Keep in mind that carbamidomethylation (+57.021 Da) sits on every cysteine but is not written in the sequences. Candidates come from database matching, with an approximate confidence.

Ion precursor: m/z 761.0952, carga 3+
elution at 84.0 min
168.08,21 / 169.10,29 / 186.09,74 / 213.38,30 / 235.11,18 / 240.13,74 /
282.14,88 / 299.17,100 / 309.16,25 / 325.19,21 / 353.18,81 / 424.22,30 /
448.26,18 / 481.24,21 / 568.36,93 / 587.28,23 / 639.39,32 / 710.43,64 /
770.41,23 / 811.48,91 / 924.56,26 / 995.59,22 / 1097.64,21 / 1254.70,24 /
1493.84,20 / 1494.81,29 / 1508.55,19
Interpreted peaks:
| m/z | ion |
|---|---|
| 568.36 | y5 |
| 639.39 | y6 +A |
| 710.43 | y7 +A |
| 811.48 | y8 +T |
| 924.56 | y9 +L |
| 995.59 | y10 +A |
| 1254.70 | y13 +SAT |
| 1493.84 | y16 +PAA |
| 186.09 | b2 +QG |
| 299.17 | b3 +L |
| 168.08 | b2-H2O |
| 282.14 | b3-NH3 |
| 353.18 | b4-NH3 |
| 424.22 | b5-NH3 |
| 587.28 | b6-NH3 |
| 770.41 | b8-H2O |
| 169.10 | int(AP) |
| 235.11 | int(AY) |
| 240.13 | int(APA) |
Candidate: QGLAAYLAPAASATALTAAPARPK (90%)
Modified residues: none
Elemental formula: C102H169N29O30
Error: +2.1 ppm
Explained intensity: 83%
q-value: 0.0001
Measured neutral mass: 2280.264 Da

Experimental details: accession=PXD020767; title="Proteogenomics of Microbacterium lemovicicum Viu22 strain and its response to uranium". The sample under study is from Microbacterium sp. LEw-1055. The sample: strain: Viu22. The protease used was trypsin. The instrument was Q Exactive HF.